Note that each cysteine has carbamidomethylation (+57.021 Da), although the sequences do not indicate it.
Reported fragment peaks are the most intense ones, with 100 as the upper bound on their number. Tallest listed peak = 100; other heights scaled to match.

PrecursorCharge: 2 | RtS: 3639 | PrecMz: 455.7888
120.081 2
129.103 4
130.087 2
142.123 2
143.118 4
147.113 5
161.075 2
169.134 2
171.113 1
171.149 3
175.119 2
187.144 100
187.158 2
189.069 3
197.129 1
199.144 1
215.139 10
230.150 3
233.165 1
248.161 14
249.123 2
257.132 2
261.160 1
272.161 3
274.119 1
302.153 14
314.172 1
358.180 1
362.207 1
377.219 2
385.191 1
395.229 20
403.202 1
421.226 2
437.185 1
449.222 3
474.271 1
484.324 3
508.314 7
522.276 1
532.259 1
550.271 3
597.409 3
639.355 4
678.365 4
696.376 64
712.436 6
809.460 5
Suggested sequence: VVDLPVLR (55%)
Marked peaks:
712.436	y6
171.149	a2
484.324	y4
597.409	y5
175.119	y1
314.172	b3
199.144	b2

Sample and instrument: Derived from Moorella thermoacetica ATCC 39073. Proteins were subjected to digestion with trypsin. Spectra were recorded on Orbitrap Fusion Lumos using HCD fragmentation.